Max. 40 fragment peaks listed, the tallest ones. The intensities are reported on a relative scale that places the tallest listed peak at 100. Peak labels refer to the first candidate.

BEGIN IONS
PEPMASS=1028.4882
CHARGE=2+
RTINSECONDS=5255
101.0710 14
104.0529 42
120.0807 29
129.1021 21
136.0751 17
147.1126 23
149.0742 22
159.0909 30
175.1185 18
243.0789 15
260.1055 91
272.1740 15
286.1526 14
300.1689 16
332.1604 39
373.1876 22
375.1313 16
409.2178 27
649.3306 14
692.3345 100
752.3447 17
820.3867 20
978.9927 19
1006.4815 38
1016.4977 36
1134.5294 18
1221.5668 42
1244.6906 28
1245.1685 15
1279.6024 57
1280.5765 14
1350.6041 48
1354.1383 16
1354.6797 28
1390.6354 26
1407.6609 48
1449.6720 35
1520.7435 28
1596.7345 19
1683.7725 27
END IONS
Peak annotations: 175.1185 is y1, 409.2178 is y3, 692.3345 is y6, 820.3867 is y7, 1134.5294 is y9, 1221.5668 is y10, 1350.6041 is y11, 1449.6720 is y12, 1596.7345 is y13, 1683.7725 is y14, 260.1055 is b2, 373.1876 is b3, 243.0789 is b2-NH3, 101.0710 is imm(Q), 104.0529 is imm(M), 120.0807 is imm(F), 159.0909 is imm(W)
What it could be: {"MQISFVESQWQPADSFR": 0.99}
Modified residues: none
Molecular formula: C92H134N24O28S
Error: +4.8 ppm
Share of listed intensity explained: 51%
Bond coverage: 11 of 16
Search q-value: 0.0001
Observed mass: 2054.962 Da

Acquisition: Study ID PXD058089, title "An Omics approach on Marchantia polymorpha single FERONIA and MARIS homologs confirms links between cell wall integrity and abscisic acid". The sample originates from Marchantia polymorpha. Sample details: run type: fraction series; material: thallus with rhizoids; pooled conditions: Tak-1, Tak-2, Mpfer-1, Mpmri-1; extract: strong cation exchange fractionation; fraction: SCX fraction 8. The peptides come from proteins digested with trypsin. Instrument: Q Exactive Plus; fragmentation: HCD.